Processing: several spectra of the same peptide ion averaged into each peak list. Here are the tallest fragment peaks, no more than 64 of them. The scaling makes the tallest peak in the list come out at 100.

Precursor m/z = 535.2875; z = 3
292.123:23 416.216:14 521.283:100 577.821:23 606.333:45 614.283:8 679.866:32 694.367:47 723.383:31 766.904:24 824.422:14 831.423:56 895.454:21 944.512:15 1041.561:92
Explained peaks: 694.37 -> y6 | 831.42 -> y7 | 416.22 -> y7++ | 944.51 -> y8 | 1041.56 -> y9 | 521.28 -> y9++ | 577.82 -> y10++ | 606.33 -> y11++ | 679.87 -> y12++ | 723.38 -> y13++ | 766.90 -> y14++ | 292.12 -> internal SFG
Candidates, best first:
  ASSFGIPLHSLFEAK, 0.99
Modifications: none
Matched intensity: 92%
Backbone bonds with an ion: 9 of 14

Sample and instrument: Organism(s): Zea mays. Fragmentation by CID.